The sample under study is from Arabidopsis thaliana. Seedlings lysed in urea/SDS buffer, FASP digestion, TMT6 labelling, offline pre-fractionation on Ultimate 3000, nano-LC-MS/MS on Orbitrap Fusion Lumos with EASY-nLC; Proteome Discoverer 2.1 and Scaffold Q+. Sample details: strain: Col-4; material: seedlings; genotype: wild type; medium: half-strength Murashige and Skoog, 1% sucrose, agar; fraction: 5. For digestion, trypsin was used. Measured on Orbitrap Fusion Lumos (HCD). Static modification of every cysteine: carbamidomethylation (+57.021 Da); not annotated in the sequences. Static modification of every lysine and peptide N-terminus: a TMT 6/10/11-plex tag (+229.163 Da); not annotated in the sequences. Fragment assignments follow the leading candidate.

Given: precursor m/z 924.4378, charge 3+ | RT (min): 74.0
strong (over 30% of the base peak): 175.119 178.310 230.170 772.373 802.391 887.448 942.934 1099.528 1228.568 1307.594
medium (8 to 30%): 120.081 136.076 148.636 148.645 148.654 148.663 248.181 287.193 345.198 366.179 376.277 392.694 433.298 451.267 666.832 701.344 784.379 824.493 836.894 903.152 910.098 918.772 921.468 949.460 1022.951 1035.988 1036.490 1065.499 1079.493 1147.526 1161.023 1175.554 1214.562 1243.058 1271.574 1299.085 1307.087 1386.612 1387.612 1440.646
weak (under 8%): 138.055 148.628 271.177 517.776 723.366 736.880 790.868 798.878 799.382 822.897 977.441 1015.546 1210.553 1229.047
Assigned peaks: 175.119: y1 +R; 451.267: y3 +YL; 887.448: y6 +CIY; 1099.528: y8 +PD; 1228.568: y9 +E; 1440.646: y11 +PD; 798.878: y12++ +R; 1035.988: y16++; 1243.058: y22++; 287.193: b1 +G; 701.344: b7; 802.391: b8 +T; 949.460: b9 +F; 1175.554: b11 +PE; 772.373: b14++ +RPD; 836.894: b15++ +E; 942.934: b17++ +PD; 1022.951: b18++ +C; 1079.493: b19++ +I; 1161.023: b20++ +Y; 271.177: y2-NH3; 1210.553: y9-H2O; 784.379: b8-H2O; 921.468: a9; 120.081: F immonium; 136.076: Y immonium; 230.170: intact tag; 799.382: y12++ 13C; 1036.490: y16++ 13C
Possible sequences: {"GGGGGGETFPERPDEPDCIYYLR": "secure"}
Elemental formula: C118[13C]4H180N31[15N]O40S
Precursor mass error: +2.0 ppm
Intensity explained: 63%
Backbone bonds with an ion: 13 of 22
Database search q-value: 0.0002
Observed mass: 2770.292 Da